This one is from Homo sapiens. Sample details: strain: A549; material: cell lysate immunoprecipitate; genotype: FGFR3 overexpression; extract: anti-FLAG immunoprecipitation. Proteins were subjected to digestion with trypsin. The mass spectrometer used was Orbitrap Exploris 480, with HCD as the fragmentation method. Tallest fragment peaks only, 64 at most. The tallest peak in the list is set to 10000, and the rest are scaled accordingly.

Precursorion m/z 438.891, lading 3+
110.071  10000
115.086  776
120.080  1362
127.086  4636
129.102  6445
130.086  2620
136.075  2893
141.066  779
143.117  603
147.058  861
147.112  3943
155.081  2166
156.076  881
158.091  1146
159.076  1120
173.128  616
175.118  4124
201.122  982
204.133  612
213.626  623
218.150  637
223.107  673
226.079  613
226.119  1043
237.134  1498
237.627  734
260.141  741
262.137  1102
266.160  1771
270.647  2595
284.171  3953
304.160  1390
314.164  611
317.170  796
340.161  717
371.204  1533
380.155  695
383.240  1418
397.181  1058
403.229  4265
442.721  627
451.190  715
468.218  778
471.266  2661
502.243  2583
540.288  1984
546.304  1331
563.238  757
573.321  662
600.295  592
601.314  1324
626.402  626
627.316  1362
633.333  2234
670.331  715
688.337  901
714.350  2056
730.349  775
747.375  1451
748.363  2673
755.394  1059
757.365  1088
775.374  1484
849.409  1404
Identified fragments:
175.118  y1 +R
304.160  y2 +E
403.229  y3 +V
540.288  y4 +H
270.647  y4^2
627.316  y5 +S
314.164  y5^2
714.350  y6 +S
371.204  b3 +VRD
502.243  b4 +M
601.314  b5 +V
688.337  b6 +S
775.374  b7 +S
158.091  y1-17
262.137  y4-17^2
120.080  b2-17^2
670.331  b6-18
757.365  b7-18
747.375  a7
110.071  immonium H
Peptide: VRDMVSSHVER
Confidence in the match: 99%
Formula: C53H91N19O18S; Bonds covered: 8 of 10; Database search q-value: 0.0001; Source protein: AFG2-interacting ribosome maturation factor (AIRIM, Q9NX04); Residues: 98-108; Organism: Homo sapiens; Residues whose order the peaks leave open: V1-D3
Apparently also in the isolation window: GPQNATDSYVHK, 3+, precursor 439.54. Ions: y1 147.112, b2 155.081, y2 284.171, y3 383.240, b4 397.181, b5 468.218, y4 546.304, y5 633.333, y6 748.363, y7 849.409